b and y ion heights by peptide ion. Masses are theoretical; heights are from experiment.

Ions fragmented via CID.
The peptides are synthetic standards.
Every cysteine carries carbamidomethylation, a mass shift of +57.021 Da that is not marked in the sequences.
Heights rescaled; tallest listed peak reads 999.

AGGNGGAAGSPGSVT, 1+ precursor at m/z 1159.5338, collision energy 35
m/z 460.24 I 489 (y5)
m/z 485.21 I 13 (b7)
m/z 547.27 I 34 (y6)
m/z 556.25 I 163 (b8)
m/z 604.29 I 64 (y7)
m/z 675.33 I 291 (y8)
m/z 700.30 I 631 (b10)
m/z 746.37 I 96 (y9)
m/z 797.35 I 47 (b11)
m/z 803.39 I 75 (y10)
m/z 854.38 I 90 (b12)
m/z 860.41 I 263 (y11)
m/z 941.41 I 372 (b13)
m/z 974.45 I 29 (y12)
m/z 1031.48 I 232 (y13)
m/z 1040.48 I 999 (b14)

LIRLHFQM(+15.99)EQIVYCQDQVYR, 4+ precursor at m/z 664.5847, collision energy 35
m/z 219.13 I 2 (y3²⁺)
m/z 227.18 I 7 (b2)
m/z 260.83 I 7 (b6³⁺)
m/z 283.16 I 8 (y4²⁺)
m/z 303.52 I 8 (b7³⁺)
m/z 317.21 I 4 (b5²⁺)
m/z 338.18 I 160 (y2)
m/z 340.67 I 22 (y5²⁺)
m/z 383.28 I 7 (b3)
m/z 395.55 I 22 (b9³⁺)
m/z 404.70 I 29 (y6²⁺)
m/z 437.25 I 89 (y3)
m/z 438.23 I 58 (b10³⁺)
m/z 475.93 I 93 (b11³⁺)
m/z 484.72 I 77 (y7²⁺)
m/z 496.36 I 18 (b4)
m/z 508.95 I 196 (b12³⁺)
m/z 528.29 I 14 (b8²⁺)
m/z 563.30 I 205 (b13³⁺)
m/z 565.31 I 90 (y4)
m/z 566.25 I 204 (y8²⁺)
m/z 592.82 I 9 (b9²⁺)
m/z 615.78 I 44 (y9²⁺)
m/z 616.65 I 108 (b14³⁺)
m/z 633.42 I 67 (b5)
m/z 656.85 I 191 (b10²⁺)
m/z 659.33 I 8 (b15³⁺)
m/z 672.32 I 2 (y10²⁺)
m/z 680.34 I 160 (y5)
m/z 697.68 I 30 (b16³⁺)
m/z 713.39 I 561 (b11²⁺)
m/z 720.66 I 4 (y16³⁺)
m/z 736.35 I 12 (y11²⁺)
m/z 740.36 I 131 (b17³⁺)
m/z 758.35 I 40 (y17³⁺)
m/z 762.92 I 999 (b12²⁺)
m/z 773.39 I 257 (b18³⁺)
m/z 780.49 I 19 (b6)
m/z 800.87 I 10 (y12²⁺)
m/z 808.39 I 194 (y6)
m/z 810.39 I 40 (y18³⁺)
m/z 827.74 I 112 (b19³⁺)
m/z 844.45 I 362 (b13²⁺)
m/z 874.39 I 55 (y13²⁺)
m/z 908.55 I 10 (b7)
m/z 924.47 I 103 (b14²⁺)
m/z 938.42 I 1 (y14²⁺)
m/z 968.43 I 136 (y7)
m/z 988.50 I 53 (b15²⁺)
m/z 1046.01 I 21 (b16²⁺)
m/z 1055.58 I 2 (b8)
m/z 1080.49 I 2 (y16²⁺)
m/z 1110.04 I 41 (b17²⁺)
m/z 1131.49 I 139 (y8)
m/z 1230.56 I 8 (y9)

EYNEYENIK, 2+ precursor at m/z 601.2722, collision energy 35
m/z 252.14 I 1 (y4²⁺)
m/z 260.20 I 92 (y2)
m/z 293.11 I 47 (b2)
m/z 374.24 I 297 (y3)
m/z 398.20 I 5 (y6²⁺)
m/z 407.16 I 81 (b3)
m/z 455.22 I 175 (y7²⁺)
m/z 503.28 I 569 (y4)
m/z 536.20 I 67 (b4)
m/z 536.75 I 67 (y8²⁺)
m/z 666.35 I 999 (y5)
m/z 699.26 I 23 (b5)
m/z 795.39 I 217 (y6)
m/z 828.30 I 28 (b6)
m/z 909.43 I 246 (y7)
m/z 942.35 I 17 (b7)
m/z 1055.43 I 36 (b8)
m/z 1072.49 I 4 (y8)

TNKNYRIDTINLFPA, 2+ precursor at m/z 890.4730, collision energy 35
m/z 334.18 I 16 (y3)
m/z 344.19 I 1 (b3)
m/z 447.26 I 2 (y4)
m/z 458.24 I 7 (b4)
m/z 503.26 I 1 (b8²⁺)
m/z 553.78 I 3 (b9²⁺)
m/z 561.30 I 7 (y5)
m/z 580.33 I 2 (y10²⁺)
m/z 610.33 I 6 (b10²⁺)
m/z 621.30 I 8 (b5)
m/z 667.35 I 24 (b11²⁺)
m/z 718.88 I 13 (y12²⁺)
m/z 723.89 I 117 (b12²⁺)
m/z 775.43 I 67 (y7)
m/z 777.40 I 24 (b6)
m/z 797.42 I 999 (b13²⁺)
m/z 845.95 I 79 (b14²⁺)
m/z 890.46 I 1 (y8)
m/z 890.48 I 1 (b7)
m/z 1003.55 I 4 (y9)
m/z 1005.51 I 49 (b8)
m/z 1106.56 I 5 (b9)
m/z 1159.65 I 6 (y10)
m/z 1219.64 I 79 (b10)
m/z 1322.71 I 9 (y11)
m/z 1333.69 I 12 (b11)
m/z 1436.75 I 5 (y12)
m/z 1446.77 I 49 (b12)
m/z 1564.85 I 1 (y13)
m/z 1593.84 I 135 (b13)

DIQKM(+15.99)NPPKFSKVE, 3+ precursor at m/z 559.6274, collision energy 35
m/z 188.12 I 1 (y3²⁺)
m/z 229.12 I 102 (b2)
m/z 243.14 I 6 (b4²⁺)
m/z 247.13 I 119 (y2)
m/z 305.17 I 6 (y5²⁺)
m/z 357.18 I 66 (b3)
m/z 369.21 I 20 (y6²⁺)
m/z 373.68 I 32 (b6²⁺)
m/z 375.22 I 25 (y3)
m/z 417.74 I 31 (y7²⁺)
m/z 422.21 I 12 (b7²⁺)
m/z 462.26 I 109 (y4)
m/z 466.27 I 629 (y8²⁺)
m/z 485.27 I 53 (b4)
m/z 523.29 I 92 (y9²⁺)
m/z 534.78 I 36 (b9²⁺)
m/z 596.81 I 251 (y10²⁺)
m/z 608.31 I 30 (b10²⁺)
m/z 609.32 I 109 (y5)
m/z 632.31 I 32 (b5)
m/z 651.83 I 85 (b11²⁺)
m/z 660.85 I 616 (y11²⁺)
m/z 715.88 I 999 (b12²⁺)
m/z 724.88 I 348 (y12²⁺)
m/z 737.42 I 54 (y6)
m/z 746.35 I 185 (b6)
m/z 765.41 I 529 (b13²⁺)
m/z 781.42 I 13 (y13²⁺)
m/z 834.47 I 92 (y7)
m/z 843.40 I 26 (b7)
m/z 931.52 I 71 (y8)
m/z 940.46 I 4 (b8)
m/z 1045.57 I 22 (y9)
m/z 1068.55 I 11 (b9)
m/z 1192.60 I 4 (y10)
m/z 1215.62 I 2 (b10)
m/z 1302.65 I 2 (b11)

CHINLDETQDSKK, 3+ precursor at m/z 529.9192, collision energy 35
m/z 147.11 I 3 (y1)
m/z 181.62 I 24 (y3²⁺)
m/z 206.09 I 2 (b3²⁺)
m/z 239.14 I 17 (y4²⁺)
m/z 263.12 I 12 (b4²⁺)
m/z 275.21 I 62 (y2)
m/z 298.10 I 465 (b2)
m/z 303.17 I 48 (y5²⁺)
m/z 319.66 I 69 (b5²⁺)
m/z 353.69 I 500 (y6²⁺)
m/z 362.24 I 220 (y3)
m/z 377.17 I 123 (b6²⁺)
m/z 411.18 I 208 (b3)
m/z 418.21 I 572 (y7²⁺)
m/z 441.69 I 116 (b7²⁺)
m/z 475.72 I 160 (y8²⁺)
m/z 477.27 I 493 (y4)
m/z 492.22 I 163 (b8²⁺)
m/z 525.22 I 87 (b4)
m/z 532.27 I 12 (y9²⁺)
m/z 556.25 I 15 (b9²⁺)
m/z 589.29 I 302 (y10²⁺)
m/z 605.33 I 372 (y5)
m/z 613.76 I 74 (b10²⁺)
m/z 638.31 I 281 (b5)
m/z 645.83 I 999 (y11²⁺)
m/z 657.27 I 32 (b11²⁺)
m/z 706.37 I 435 (y6)
m/z 714.36 I 226 (y12²⁺)
m/z 721.32 I 127 (b12²⁺)
m/z 753.33 I 538 (b6)
m/z 835.42 I 259 (y7)
m/z 882.38 I 264 (b7)
m/z 950.44 I 91 (y8)
m/z 983.43 I 40 (b8)
m/z 1063.53 I 19 (y9)
m/z 1111.48 I 12 (b9)
m/z 1177.57 I 10 (y10)
m/z 1226.51 I 15 (b10)
m/z 1313.54 I 13 (b11)

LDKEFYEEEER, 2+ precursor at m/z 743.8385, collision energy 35
m/z 229.12 I 4 (b2)
m/z 304.16 I 64 (y2)
m/z 317.17 I 1 (b5²⁺)
m/z 346.15 I 1 (y5²⁺)
m/z 357.21 I 58 (b3)
m/z 433.20 I 82 (y3)
m/z 463.22 I 1 (b7²⁺)
m/z 486.26 I 327 (b4)
m/z 501.21 I 7 (y7²⁺)
m/z 562.25 I 184 (y4)
m/z 592.26 I 3 (b9²⁺)
m/z 629.78 I 999 (y9²⁺)
m/z 633.32 I 179 (b5)
m/z 687.30 I 233 (y10²⁺)
m/z 691.29 I 311 (y5)
m/z 796.39 I 149 (b6)
m/z 854.35 I 602 (y6)
m/z 925.43 I 83 (b7)
m/z 1001.42 I 913 (y7)
m/z 1054.47 I 49 (b8)
m/z 1130.46 I 546 (y8)
m/z 1183.52 I 67 (b9)
m/z 1258.56 I 29 (y9)
m/z 1312.56 I 67 (b10)
m/z 1373.59 I 4 (y10)

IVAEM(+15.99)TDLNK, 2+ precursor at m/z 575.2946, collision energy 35
m/z 213.16 I 193 (b2)
m/z 261.16 I 47 (y2)
m/z 284.20 I 47 (b3)
m/z 369.18 I 6 (y6²⁺)
m/z 374.24 I 50 (y3)
m/z 413.24 I 34 (b4)
m/z 433.70 I 8 (y7²⁺)
m/z 469.22 I 258 (y8²⁺)
m/z 489.27 I 54 (y4)
m/z 518.75 I 76 (y9²⁺)
m/z 560.27 I 36 (b5)
m/z 590.31 I 69 (y5)
m/z 661.32 I 20 (b6)
m/z 737.35 I 123 (y6)
m/z 776.35 I 46 (b7)
m/z 866.39 I 142 (y7)
m/z 889.43 I 54 (b8)
m/z 937.43 I 999 (y8)
m/z 1003.48 I 40 (b9)
m/z 1036.50 I 37 (y9)

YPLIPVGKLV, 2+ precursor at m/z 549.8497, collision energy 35
m/z 231.17 I 45 (y2)
m/z 261.12 I 51 (b2)
m/z 306.71 I 26 (y6²⁺)
m/z 359.27 I 6 (y3)
m/z 363.25 I 1 (y7²⁺)
m/z 374.21 I 157 (b3)
m/z 416.29 I 32 (y4)
m/z 419.79 I 3 (y8²⁺)
m/z 434.77 I 19 (b8²⁺)
m/z 468.32 I 108 (y9²⁺)
m/z 487.29 I 544 (b4)
m/z 491.31 I 221 (b9²⁺)
m/z 515.36 I 12 (y5)
m/z 584.34 I 4 (b5)
m/z 612.41 I 999 (y6)
m/z 683.41 I 27 (b6)
m/z 725.49 I 86 (y7)
m/z 740.43 I 15 (b7)
m/z 838.58 I 87 (y8)
m/z 868.53 I 117 (b8)
m/z 935.63 I 13 (y9)
m/z 981.61 I 28 (b9)

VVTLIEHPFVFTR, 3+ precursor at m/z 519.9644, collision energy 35
m/z 175.12 I 1 (y1)
m/z 199.14 I 107 (b2)
m/z 212.12 I 1 (y3²⁺)
m/z 276.17 I 1 (y2)
m/z 300.19 I 14 (b3)
m/z 335.19 I 1 (y5²⁺)
m/z 383.72 I 97 (y6²⁺)
m/z 396.73 I 2 (b7²⁺)
m/z 413.28 I 13 (b4)
m/z 423.24 I 7 (y3)
m/z 452.25 I 14 (y7²⁺)
m/z 516.77 I 1 (y8²⁺)
m/z 522.30 I 8 (y4)
m/z 526.36 I 5 (b5)
m/z 568.33 I 1 (b10²⁺)
m/z 573.31 I 143 (y9²⁺)
m/z 629.85 I 72 (y10²⁺)
m/z 655.40 I 4 (b6)
m/z 669.37 I 4 (y5)
m/z 680.37 I 999 (y11²⁺)
m/z 692.39 I 1 (b12²⁺)
m/z 729.91 I 25 (y12²⁺)
m/z 766.42 I 25 (y6)
m/z 792.46 I 3 (b7)
m/z 889.51 I 1 (b8)
m/z 903.48 I 2 (y7)
m/z 1032.53 I 1 (y8)
m/z 1036.58 I 1 (b9)
m/z 1145.61 I 1 (y9)
m/z 1258.69 I 1 (y10)